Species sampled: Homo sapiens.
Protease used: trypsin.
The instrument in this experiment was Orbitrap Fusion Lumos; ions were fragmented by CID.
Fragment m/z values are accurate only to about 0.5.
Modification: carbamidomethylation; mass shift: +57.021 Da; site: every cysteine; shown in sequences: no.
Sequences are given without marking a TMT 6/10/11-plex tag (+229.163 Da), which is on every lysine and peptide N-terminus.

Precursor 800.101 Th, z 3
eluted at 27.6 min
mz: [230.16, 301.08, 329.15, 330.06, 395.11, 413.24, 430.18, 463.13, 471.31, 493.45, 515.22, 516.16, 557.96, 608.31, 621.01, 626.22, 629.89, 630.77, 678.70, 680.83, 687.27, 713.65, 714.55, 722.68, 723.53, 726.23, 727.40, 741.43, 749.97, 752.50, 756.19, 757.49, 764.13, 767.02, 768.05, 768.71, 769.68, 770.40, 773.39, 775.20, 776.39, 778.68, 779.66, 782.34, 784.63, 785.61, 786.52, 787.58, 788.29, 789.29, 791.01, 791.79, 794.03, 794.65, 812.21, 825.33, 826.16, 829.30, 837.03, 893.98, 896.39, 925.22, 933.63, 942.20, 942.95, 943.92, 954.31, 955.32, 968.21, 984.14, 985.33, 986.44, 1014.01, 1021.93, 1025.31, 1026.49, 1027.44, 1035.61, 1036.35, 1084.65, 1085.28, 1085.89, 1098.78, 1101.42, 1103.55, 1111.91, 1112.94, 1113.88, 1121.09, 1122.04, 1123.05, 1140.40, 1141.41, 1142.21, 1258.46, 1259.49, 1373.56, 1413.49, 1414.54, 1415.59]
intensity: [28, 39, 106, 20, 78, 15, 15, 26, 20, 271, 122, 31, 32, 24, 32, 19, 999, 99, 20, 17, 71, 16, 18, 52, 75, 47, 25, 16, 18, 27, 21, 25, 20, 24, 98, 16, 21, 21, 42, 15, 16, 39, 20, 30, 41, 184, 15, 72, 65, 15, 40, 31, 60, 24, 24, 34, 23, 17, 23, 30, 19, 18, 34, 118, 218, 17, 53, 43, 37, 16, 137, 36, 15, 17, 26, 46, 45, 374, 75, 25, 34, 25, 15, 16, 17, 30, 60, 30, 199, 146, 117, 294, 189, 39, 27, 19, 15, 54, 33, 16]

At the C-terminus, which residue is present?
Arginine, i.e. R.

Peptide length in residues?
18 residues long.

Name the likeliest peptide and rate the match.
VWPNVEADGSEPTKTPGR
Confidence in the match: secure, 99%

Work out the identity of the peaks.
301.08: a1+
329.15: y3+ or b1+
493.45: y7++
515.22: b2+
516.16: b2+ iso1
629.89: y10++
687.27: y11++
726.23: b4+
727.40: b4+ iso1
770.40: y5-NH3+
825.33: b5+
837.03: y14++
893.98: y15++
942.95: y16++
954.31: b6+
985.33: y7+ or b14++
1035.61: y17++ or b15++
1140.40: b8+
1141.41: b8+ iso1
1258.46: y10+
1259.49: y10+ iso1
1413.49: b11+
1414.54: b11+ iso1

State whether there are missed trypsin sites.
Missed after K14; count 1.

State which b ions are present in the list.
b2, b4, b5, b6, b8 and b11.

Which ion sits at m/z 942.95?
Peak at m/z 942.95, assigned y16++: the last 16 residues (PNVEADGSEPTKTPGR), charge 2+.